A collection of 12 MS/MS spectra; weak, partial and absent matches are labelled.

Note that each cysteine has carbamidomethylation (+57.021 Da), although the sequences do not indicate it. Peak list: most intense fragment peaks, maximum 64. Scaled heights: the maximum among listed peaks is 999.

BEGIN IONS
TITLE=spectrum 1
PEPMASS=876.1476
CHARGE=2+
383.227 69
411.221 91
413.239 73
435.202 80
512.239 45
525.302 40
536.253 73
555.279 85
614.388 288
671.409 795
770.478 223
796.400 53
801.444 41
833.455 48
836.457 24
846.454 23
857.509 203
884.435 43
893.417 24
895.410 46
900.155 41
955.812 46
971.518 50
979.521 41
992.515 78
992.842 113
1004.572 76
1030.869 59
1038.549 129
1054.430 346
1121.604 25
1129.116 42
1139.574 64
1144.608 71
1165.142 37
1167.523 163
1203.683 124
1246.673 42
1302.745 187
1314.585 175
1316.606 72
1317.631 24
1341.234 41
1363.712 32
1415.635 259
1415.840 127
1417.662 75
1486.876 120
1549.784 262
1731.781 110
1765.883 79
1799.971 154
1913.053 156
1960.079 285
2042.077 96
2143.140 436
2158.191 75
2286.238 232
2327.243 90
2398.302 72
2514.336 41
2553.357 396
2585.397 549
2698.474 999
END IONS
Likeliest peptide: no confident match

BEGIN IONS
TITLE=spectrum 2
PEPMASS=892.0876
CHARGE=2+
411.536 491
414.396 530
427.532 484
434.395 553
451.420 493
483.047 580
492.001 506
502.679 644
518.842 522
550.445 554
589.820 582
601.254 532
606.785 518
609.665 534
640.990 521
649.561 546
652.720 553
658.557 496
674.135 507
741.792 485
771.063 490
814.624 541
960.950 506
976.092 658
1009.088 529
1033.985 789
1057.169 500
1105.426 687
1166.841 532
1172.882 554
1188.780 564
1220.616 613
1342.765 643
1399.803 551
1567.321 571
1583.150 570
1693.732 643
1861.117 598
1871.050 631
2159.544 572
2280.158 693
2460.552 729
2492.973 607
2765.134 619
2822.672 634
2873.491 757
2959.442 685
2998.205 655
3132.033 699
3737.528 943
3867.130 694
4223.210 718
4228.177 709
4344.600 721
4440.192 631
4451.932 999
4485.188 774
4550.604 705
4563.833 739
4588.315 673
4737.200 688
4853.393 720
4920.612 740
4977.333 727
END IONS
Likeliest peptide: no peptide assigned

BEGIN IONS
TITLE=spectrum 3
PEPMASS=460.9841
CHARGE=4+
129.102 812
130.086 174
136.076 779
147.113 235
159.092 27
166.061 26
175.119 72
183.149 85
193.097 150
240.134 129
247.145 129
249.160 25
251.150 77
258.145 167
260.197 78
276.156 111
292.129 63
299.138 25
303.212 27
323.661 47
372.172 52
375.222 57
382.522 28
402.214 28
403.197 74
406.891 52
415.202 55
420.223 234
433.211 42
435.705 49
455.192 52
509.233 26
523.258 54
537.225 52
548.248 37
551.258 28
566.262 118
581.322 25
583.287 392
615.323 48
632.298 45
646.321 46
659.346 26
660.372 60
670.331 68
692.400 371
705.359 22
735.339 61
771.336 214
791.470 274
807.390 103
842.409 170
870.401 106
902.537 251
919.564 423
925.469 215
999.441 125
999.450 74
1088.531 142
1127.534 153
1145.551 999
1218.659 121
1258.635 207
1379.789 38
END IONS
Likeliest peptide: no reliable match

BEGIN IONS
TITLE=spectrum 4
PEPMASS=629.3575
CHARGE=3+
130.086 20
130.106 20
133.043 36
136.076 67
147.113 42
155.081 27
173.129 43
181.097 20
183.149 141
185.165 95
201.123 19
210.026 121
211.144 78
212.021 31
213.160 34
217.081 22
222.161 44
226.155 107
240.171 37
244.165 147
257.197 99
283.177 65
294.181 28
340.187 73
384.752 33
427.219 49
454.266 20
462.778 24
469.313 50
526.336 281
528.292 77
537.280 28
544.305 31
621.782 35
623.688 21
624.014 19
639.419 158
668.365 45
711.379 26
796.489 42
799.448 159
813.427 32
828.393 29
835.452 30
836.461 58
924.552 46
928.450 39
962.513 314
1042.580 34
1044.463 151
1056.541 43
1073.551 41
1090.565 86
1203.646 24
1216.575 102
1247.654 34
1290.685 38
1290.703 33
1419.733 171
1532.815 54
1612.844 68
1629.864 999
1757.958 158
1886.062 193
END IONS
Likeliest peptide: not identified

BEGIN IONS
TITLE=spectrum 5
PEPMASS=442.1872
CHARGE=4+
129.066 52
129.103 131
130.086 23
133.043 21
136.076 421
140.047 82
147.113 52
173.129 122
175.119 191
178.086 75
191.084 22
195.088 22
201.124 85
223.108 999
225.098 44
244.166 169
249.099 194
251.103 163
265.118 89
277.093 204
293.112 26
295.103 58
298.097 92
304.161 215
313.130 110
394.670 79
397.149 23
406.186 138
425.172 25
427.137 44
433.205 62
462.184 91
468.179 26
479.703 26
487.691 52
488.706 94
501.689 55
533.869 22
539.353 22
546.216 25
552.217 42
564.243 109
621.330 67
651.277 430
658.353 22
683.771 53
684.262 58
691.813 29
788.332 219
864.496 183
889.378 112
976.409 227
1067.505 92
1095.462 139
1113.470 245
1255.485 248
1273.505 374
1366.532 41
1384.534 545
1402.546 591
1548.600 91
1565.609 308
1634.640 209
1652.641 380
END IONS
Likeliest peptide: no peptide assigned

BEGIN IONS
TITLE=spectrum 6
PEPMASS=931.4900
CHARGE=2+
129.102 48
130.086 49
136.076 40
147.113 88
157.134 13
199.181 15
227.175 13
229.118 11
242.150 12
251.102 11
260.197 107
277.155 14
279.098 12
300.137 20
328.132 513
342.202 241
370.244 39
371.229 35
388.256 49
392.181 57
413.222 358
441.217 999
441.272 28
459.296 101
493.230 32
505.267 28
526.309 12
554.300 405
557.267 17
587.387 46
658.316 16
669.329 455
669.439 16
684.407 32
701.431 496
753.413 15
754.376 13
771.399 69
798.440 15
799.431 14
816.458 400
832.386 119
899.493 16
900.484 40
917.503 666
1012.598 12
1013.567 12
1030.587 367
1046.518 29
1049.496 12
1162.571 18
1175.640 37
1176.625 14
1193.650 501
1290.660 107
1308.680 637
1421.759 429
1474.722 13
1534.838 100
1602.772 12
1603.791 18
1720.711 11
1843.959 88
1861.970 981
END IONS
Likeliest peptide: not identified

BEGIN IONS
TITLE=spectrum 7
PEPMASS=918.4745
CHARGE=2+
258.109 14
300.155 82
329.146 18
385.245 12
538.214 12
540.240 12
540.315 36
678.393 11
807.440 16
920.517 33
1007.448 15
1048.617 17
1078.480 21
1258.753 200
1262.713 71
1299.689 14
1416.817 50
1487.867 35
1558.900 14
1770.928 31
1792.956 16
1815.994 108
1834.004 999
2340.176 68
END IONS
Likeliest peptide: unknown

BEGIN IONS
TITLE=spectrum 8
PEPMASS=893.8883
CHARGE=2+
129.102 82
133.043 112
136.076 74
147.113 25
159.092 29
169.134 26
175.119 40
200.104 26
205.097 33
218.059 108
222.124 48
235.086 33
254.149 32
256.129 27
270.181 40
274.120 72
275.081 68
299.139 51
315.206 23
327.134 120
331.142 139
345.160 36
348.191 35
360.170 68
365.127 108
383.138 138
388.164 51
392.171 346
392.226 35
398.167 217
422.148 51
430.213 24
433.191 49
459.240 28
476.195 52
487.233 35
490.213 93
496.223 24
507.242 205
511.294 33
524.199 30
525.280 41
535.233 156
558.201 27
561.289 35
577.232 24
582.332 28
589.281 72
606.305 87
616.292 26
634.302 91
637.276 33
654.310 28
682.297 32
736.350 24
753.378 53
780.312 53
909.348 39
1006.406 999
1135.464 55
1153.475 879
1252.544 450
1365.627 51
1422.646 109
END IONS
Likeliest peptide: none found

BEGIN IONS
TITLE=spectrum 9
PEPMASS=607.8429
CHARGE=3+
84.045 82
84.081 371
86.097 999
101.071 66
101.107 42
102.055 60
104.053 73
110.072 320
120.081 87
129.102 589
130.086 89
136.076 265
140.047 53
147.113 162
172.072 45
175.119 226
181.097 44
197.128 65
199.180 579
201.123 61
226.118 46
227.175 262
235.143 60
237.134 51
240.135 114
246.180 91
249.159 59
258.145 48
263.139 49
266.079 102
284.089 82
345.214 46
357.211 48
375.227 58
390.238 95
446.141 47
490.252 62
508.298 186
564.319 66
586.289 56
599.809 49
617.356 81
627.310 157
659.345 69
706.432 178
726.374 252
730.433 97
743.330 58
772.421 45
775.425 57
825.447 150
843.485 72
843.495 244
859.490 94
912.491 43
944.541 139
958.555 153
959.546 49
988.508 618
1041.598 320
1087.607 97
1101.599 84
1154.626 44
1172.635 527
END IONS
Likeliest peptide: no reliable match

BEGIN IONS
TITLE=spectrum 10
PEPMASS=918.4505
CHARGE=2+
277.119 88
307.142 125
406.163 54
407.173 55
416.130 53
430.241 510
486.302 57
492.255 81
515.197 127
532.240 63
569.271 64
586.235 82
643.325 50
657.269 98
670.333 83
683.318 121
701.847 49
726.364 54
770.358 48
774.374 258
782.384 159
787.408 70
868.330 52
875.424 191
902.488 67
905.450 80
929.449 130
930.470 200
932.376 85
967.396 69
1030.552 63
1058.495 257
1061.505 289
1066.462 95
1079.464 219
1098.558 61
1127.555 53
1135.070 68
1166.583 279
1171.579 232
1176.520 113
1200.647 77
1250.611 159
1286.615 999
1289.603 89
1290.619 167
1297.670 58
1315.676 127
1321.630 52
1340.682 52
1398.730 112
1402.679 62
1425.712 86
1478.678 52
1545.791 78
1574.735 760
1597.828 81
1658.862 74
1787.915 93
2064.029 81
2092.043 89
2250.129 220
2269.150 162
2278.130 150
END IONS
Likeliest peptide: YIGGGVIGEGCVQEEIR (60%)
Fragment matches: y10 at 1176.520, y11 at 1289.603, b13 at 1290.619

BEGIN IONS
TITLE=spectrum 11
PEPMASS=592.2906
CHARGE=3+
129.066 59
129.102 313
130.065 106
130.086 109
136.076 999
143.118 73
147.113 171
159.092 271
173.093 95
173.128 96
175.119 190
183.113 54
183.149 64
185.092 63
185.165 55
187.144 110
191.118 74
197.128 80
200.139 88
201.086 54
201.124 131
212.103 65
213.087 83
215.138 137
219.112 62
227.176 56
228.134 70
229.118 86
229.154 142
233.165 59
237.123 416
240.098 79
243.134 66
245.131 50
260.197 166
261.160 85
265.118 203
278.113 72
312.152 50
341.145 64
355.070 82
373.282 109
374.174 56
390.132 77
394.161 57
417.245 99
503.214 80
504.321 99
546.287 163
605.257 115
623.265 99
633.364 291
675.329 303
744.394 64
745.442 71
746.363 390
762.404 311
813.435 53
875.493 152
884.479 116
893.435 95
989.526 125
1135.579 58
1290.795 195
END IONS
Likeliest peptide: not identified

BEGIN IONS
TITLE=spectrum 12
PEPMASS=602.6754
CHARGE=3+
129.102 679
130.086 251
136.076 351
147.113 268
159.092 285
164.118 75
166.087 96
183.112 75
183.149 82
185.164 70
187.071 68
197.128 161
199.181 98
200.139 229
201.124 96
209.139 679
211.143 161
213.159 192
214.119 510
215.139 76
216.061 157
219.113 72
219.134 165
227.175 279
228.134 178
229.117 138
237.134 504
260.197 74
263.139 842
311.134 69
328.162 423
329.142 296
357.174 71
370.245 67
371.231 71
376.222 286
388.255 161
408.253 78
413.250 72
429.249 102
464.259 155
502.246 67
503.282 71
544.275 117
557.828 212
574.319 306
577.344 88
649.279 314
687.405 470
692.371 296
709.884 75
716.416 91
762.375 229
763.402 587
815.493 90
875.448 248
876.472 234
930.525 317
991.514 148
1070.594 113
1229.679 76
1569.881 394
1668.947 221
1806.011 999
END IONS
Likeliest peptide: unassigned

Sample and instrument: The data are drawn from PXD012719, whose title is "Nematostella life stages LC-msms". The sample under study is from Nematostella vectensis. Cleavage enzyme: trypsin. Measured on Q Exactive. Fragment peaks have been charge-reduced to 1+ wherever their charge could be determined.